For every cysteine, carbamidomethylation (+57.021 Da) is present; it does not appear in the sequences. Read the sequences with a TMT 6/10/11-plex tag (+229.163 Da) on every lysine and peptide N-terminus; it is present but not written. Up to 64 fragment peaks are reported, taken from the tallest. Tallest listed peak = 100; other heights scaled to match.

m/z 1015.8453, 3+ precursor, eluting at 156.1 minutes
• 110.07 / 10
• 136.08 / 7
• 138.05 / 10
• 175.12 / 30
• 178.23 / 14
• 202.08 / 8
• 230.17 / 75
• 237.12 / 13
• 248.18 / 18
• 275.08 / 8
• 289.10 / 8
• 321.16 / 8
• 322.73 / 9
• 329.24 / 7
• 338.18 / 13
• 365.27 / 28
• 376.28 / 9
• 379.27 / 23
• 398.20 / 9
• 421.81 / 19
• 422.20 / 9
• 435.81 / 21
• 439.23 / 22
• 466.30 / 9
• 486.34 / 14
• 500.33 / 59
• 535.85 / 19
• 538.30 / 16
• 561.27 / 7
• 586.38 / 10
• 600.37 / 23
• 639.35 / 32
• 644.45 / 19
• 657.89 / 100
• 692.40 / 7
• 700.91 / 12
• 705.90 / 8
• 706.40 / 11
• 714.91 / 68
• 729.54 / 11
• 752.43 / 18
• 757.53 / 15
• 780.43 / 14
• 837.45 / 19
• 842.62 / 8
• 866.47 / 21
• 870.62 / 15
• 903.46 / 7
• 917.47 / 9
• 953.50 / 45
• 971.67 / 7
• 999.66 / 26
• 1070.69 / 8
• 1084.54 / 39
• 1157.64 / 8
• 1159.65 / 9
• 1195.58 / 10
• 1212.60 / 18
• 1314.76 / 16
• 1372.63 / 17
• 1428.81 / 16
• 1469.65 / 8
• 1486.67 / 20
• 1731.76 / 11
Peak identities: 175.12 -> y1 +R | 338.18 -> y2 +Y | 439.23 -> y3 +T | 538.30 -> y4 +V | 639.35 -> y5 +T | 752.43 -> y6 +I | 866.47 -> y7 +N | 953.50 -> y8 +S | 1084.54 -> y9 +M | 1212.60 -> y10 +Q | 1372.63 -> y11 +C | 1486.67 -> y12 +N | 1731.76 -> y14 +NM | 644.45 -> b2 +GK | 322.73 -> b2++ | 757.53 -> b3 +L | 379.27 -> b3++ | 870.62 -> b4 +I | 435.81 -> b4++ | 999.66 -> b5 +E | 500.33 -> b5++ | 1070.69 -> b6 +A | 535.85 -> b6++ | 600.37 -> b7++ +E | 1314.76 -> b8 +D | 657.89 -> b8++ | 1428.81 -> b9 +N | 714.91 -> b9++ | 780.43 -> b10++ +M | 837.45 -> b11++ +N | 917.47 -> b12++ +C | 321.16 -> y2-NH3 | 422.20 -> y3-NH3 | 1195.58 -> y10-NH3 | 1469.65 -> y12-NH3 | 705.90 -> b9-H2O++ | 706.40 -> b9-NH3++ | 729.54 -> a3 | 842.62 -> a4 | 971.67 -> a5 | 202.08 -> internal-SN | 275.08 -> internal-NC | 289.10 -> internal-CQ | 136.08 -> Y immonium | 230.17 -> whole tag
Possible sequences:
- GKLIEAEDNMNCQMSNITVTYR (very high)
PTMs: only the fixed ones
Calculated monoisotopic mass: 3044.5135 Da
Mass error: +0.2 ppm
Measured neutral mass: 3044.514 Da
Order not fixed by the main ion series: G1-K2

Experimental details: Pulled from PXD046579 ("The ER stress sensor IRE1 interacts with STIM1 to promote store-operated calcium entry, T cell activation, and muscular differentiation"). Sample species: Mus musculus. The sample: strain: mouse embryonic fibroblasts; material: cells; medium: 25 mM glucose medium; extract: Fe-NTA phosphopeptide enrichment; mixed genotypes: IRE1 knockout and IRE1 knockout with IRE1-HA re-expression. Digestion of the proteins employed trypsin. For these measurements the instrument was Orbitrap Fusion Lumos and fragmentation was done by HCD.